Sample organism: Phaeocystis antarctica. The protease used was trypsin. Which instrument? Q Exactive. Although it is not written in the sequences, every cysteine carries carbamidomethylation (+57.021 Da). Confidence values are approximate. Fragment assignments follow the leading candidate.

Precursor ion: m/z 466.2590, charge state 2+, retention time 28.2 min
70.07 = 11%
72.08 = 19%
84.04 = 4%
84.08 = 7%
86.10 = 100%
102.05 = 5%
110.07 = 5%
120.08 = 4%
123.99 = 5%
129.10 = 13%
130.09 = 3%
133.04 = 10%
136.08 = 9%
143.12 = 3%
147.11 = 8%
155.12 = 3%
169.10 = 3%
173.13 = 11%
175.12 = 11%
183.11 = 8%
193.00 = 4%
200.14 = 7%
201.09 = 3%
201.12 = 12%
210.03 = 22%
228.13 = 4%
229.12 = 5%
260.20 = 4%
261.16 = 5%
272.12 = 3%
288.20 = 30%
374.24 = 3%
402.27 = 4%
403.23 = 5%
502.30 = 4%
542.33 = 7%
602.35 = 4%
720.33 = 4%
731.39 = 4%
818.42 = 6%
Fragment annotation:
m/z 147.11: y1 +K
m/z 260.20: y2 +L
m/z 402.27: y4 +AA
m/z 602.35: y6 +AE
m/z 731.39: y7 +E
m/z 818.42: y8 +S
m/z 201.12: b2 +LS
m/z 129.10: y1-H2O
m/z 130.09: y1-NH3
m/z 183.11: b2-H2O
m/z 173.13: a2
m/z 201.09: internal-EA
m/z 272.12: internal-AEA
m/z 84.04: imm(E-H2O)
m/z 84.08: imm(K-NH3)
m/z 86.10: imm(L/I)
m/z 102.05: imm(E)
Ranking:
  LSEAEAALK: 0.99
Modifications: none
Elemental formula: C40H70N10O15
Precursor mass error: +1.3 ppm
Explained intensity: 52%